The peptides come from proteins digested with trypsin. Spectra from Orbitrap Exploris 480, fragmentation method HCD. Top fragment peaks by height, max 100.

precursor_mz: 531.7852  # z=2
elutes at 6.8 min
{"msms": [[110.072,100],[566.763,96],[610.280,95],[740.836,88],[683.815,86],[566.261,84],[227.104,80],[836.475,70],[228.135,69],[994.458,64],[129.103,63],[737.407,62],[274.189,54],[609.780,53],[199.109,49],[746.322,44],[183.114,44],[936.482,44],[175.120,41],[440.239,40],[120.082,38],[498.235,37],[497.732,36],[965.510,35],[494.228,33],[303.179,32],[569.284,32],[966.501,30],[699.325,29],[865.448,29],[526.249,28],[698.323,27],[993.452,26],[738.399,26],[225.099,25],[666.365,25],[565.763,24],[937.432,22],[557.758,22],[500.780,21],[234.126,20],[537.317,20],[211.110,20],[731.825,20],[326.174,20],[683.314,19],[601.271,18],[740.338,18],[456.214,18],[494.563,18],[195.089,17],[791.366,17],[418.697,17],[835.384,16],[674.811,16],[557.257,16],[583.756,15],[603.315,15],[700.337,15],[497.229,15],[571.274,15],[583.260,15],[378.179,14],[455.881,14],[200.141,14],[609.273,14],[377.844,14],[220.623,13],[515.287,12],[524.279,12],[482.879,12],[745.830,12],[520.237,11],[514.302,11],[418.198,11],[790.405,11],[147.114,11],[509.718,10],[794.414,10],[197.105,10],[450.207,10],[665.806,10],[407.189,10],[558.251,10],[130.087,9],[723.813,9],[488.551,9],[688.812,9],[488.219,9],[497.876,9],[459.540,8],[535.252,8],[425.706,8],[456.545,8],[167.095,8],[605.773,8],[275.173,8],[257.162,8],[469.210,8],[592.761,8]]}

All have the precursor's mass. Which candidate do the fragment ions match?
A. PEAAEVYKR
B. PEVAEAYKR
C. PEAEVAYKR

The peptide is PEVAEAYKR (B).

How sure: confident
What each peak is:
m/z 175.120: y1
m/z 199.109: a2
m/z 227.104: b2
m/z 326.174: b3
m/z 526.249: b5
m/z 537.317: y4
m/z 666.365: y5
m/z 737.407: y6
m/z 836.475: y7
m/z 965.510: y8